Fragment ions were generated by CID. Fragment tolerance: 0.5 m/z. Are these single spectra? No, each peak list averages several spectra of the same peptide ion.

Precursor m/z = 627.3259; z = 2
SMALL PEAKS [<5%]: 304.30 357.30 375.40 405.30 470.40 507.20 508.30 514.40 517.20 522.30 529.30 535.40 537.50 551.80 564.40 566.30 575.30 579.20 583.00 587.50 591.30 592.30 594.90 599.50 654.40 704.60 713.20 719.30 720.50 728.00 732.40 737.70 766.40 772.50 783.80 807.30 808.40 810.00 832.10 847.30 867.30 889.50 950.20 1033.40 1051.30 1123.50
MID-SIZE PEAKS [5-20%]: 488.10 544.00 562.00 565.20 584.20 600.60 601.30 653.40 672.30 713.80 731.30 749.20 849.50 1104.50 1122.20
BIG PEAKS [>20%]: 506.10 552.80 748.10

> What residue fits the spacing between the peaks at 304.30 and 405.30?
gap=101.00; residue=threonine (T); residue mass=101.05

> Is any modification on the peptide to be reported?
Modifications to report: none.

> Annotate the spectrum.
748.10 b6
506.10 y5
601.30 b5
731.30 b6-17
653.40 y6
749.20 b6 isotope
1122.20 b10 or y10
488.10 b4
584.20 b5-17
766.40 y7
405.30 y4
1051.30 b9
507.20 y5 isotope
732.40 b6-17 isotope
654.40 y6 isotope
1033.40 b9-18
304.30 y3

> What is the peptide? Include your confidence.
MLNELFTTTAI
Match confidence: 98%
Alternatives: none found

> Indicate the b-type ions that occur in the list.
b4, b5, b6 and b9.